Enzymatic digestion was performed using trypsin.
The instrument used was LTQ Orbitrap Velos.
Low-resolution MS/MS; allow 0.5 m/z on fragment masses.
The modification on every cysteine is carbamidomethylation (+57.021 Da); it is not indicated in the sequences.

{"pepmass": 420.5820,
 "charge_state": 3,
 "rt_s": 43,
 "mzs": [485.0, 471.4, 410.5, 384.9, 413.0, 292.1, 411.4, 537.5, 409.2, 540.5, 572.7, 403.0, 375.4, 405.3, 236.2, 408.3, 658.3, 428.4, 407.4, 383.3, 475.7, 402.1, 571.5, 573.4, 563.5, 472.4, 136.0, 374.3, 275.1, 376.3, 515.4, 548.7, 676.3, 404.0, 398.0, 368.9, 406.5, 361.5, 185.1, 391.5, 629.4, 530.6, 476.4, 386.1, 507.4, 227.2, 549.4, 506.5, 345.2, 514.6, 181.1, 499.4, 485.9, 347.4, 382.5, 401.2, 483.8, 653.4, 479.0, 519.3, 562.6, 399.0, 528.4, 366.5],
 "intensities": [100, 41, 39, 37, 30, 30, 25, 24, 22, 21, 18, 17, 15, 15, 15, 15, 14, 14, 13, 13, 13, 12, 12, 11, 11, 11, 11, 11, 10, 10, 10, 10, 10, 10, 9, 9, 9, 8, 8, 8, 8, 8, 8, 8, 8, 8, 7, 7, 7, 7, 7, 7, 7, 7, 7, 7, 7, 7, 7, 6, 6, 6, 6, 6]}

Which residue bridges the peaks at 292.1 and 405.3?
The gap equals 113.2 and corresponds to leucine or isoleucine (L/I), which has a residue mass of 113.1.

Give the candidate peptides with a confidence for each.
YQLSPSLPVKK
Estimated probability: 0.99

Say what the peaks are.
y9²⁺ 485.0; y4 471.4; y7²⁺ 384.9; b2 292.1; b3 405.3; y8²⁺ 428.4; y4 13C 472.4; imm. Y 136.0; y3 374.3; y2 or b2-NH3 275.1; b6 676.3

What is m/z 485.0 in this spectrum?
The ion at m/z 485.0 is y9²⁺, corresponding to the last 9 residues (LSPSLPVKK), charge 2+.